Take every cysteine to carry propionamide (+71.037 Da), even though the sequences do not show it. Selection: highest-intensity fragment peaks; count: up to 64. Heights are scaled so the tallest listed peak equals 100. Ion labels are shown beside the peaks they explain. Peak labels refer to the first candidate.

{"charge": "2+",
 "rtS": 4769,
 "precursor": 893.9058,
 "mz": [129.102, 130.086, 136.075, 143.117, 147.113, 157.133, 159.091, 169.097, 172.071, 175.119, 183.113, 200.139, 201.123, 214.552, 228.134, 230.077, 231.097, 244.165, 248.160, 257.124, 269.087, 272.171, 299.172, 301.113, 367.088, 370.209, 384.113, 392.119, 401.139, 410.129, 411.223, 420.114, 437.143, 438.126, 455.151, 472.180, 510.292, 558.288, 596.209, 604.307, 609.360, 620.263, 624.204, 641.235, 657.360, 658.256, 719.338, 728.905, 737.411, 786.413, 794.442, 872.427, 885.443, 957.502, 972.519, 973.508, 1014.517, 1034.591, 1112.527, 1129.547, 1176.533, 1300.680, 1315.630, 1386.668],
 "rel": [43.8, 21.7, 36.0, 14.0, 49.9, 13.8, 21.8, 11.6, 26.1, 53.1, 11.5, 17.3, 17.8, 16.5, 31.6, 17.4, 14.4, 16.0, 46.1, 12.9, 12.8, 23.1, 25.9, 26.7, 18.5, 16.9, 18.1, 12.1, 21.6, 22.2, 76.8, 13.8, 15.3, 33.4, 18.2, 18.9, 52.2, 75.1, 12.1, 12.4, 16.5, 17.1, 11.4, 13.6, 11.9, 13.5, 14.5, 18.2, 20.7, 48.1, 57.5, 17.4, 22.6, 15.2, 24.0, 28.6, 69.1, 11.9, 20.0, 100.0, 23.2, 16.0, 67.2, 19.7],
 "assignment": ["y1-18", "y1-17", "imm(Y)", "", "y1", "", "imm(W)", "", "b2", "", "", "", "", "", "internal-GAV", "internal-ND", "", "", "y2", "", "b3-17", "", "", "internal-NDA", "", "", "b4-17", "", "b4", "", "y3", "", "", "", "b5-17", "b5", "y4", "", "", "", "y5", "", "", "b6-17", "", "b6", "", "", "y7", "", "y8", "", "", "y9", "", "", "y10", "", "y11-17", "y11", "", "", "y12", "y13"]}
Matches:
#1 GNNDAWDGYGGAVVYTK	high
Chemical formula: C79H111N21O27; Explained intensity: 56%; Bond coverage: 13 of 16; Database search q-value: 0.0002; Measured neutral mass: 1785.797 Da

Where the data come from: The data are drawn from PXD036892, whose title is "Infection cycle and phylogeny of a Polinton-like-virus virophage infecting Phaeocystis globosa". Sample conditions: method: Q Exactive HF. Digestion: trypsin. Fragmentation technique: HCD.